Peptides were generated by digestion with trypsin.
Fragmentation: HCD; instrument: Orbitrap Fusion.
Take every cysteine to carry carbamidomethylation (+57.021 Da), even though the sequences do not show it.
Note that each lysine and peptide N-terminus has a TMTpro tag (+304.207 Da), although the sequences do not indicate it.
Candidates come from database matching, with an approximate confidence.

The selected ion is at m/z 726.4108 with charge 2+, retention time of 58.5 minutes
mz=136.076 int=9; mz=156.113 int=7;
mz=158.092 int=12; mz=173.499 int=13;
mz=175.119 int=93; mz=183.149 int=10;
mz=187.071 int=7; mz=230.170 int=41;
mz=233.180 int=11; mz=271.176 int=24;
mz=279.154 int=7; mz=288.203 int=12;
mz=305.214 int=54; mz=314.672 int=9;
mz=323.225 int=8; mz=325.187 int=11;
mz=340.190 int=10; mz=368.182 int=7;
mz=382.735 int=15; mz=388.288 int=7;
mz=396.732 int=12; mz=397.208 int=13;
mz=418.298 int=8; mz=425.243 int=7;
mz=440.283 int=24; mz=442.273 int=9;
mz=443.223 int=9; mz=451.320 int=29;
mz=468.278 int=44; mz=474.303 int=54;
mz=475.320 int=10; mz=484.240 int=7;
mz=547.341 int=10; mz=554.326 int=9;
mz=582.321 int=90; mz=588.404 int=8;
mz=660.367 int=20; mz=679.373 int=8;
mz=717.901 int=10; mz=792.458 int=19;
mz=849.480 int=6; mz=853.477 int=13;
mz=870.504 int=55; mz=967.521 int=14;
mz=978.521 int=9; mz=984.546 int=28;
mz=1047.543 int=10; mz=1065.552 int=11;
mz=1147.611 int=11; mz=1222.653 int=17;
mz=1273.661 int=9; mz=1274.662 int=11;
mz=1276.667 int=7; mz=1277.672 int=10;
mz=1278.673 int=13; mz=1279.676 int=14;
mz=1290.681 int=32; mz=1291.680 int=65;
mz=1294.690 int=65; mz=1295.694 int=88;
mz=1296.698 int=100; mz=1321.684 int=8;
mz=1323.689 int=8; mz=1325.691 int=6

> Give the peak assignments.
136.076 (Imm-Y) | 158.092 (y1-NH3) | 175.119 (y1) | 187.071 (internal GE) | 271.176 (y2-NH3) | 288.203 (y2) | 305.214 (cleaved tag) | 325.187 (internal NPI) | 397.208 (internal PIGE) | 440.283 (a1) | 468.278 (b1) | 474.303 (y4) | 484.240 (internal PIGES) | 554.326 (a2) | 582.321 (b2) | 660.367 (y6) | 679.373 (b3) | 717.901 (prec-NH3 2+) | 792.458 (b4) | 849.480 (b5) | 853.477 (y8-NH3) | 870.504 (y8) | 967.521 (y9-NH3) | 978.521 (b6) | 984.546 (y9) | 1047.543 (b7-H2O) | 1065.552 (b7)

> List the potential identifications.
* YNPIGESVLR, 0.99

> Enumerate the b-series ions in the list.
b1, b2, b3, b4, b5, b6 and b7.

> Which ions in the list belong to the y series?
y1, y2, y4, y6, y8 and y9.

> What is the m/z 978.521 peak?
mz=978.521; ion=b6; description=the first 6 residues (YNPIGE), charge 1+